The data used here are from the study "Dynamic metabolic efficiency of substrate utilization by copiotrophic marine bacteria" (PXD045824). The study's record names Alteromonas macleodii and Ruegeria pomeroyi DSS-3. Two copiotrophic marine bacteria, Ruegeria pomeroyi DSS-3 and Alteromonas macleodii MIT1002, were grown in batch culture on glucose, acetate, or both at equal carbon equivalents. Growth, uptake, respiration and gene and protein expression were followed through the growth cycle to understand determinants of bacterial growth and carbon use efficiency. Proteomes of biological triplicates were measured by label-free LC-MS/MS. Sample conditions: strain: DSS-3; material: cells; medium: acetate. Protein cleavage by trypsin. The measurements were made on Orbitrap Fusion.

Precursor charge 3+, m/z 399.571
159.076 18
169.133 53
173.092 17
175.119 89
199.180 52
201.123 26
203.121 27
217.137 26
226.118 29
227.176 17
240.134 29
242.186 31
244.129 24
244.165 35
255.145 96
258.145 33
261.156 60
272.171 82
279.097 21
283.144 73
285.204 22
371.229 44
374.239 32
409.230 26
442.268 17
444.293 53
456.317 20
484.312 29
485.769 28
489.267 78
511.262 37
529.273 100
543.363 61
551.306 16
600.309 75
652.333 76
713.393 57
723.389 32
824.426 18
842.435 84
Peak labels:
  175.119 y1 +R
  272.171 y2 +P
  529.273 y5 +EGA
  600.309 y6 +A
  713.393 y7 +I
  842.435 y8 +E
  485.769 y9^2 +K
  227.176 b2 +IL
  484.312 b4 +KE
  255.145 y2-17
  511.262 y5-18
  824.426 y8-18
  169.133 b3-18^2
  199.180 a2
  456.317 a4
  226.118 int(GAP)
  240.134 int(KE-18)
  242.186 int(LK)
  258.145 int(KE)
  371.229 int(LKE)
  442.268 int(KEIA)
First choice: ILKEIAEGAPR [0.99]
Modifications: none; Chemical formula: C53H93N15O16; Theoretical neutral mass: 1195.6925 Da; Cleavages seen: 7 of 10; Protein: aminomethyltransferase (gcvT, Q5LLH0); Protein positions: 271-281; Observed mass: 1195.691 Da; Order taken from the database: E7-A9